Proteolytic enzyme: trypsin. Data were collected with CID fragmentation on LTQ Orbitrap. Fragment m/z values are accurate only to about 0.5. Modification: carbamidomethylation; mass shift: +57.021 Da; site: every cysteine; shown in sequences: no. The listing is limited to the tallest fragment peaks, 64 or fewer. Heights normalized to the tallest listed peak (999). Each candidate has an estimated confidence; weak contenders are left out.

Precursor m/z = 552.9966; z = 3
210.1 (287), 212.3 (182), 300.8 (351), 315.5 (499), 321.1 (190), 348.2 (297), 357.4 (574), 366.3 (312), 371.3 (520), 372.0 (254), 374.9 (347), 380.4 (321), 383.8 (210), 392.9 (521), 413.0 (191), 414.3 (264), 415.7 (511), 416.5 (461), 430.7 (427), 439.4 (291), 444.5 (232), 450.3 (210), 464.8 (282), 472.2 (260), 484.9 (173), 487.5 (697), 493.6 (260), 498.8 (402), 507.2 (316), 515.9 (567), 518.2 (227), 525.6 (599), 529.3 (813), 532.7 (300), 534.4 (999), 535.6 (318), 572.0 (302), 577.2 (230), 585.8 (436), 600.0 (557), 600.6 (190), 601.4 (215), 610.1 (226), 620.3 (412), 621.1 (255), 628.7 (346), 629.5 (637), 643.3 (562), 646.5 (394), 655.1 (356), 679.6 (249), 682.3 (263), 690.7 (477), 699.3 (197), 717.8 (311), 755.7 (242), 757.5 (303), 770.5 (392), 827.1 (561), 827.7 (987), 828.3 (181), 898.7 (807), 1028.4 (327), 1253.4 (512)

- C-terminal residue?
  K, that is, lysine.

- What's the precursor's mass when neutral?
  M = (m/z − 1.00728) × 3 = 1655.968 Da.

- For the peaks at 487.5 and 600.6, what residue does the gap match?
  Spacing 113.1 -> leucine or isoleucine (L/I), residue mass 113.1.

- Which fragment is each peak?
    487.5 y4
  600.6 y5 +I
  300.8 y5 2+
  357.4 y6 2+ +L
  827.7 y8 +GG
  414.3 y8 2+
  898.7 y9 +A
  646.5 b5
  380.4 b6 2+ +L
  415.7 b7 2+ +A
  444.5 b8 2+ +G
  529.3 b10 2+ +GL
  585.8 b11 2+ +I
  643.3 b12 2+ +N
  577.2 b11-H2O 2+

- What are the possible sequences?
  QKEM[Oxidation]LLAGGLINLIK
Reliability: 99%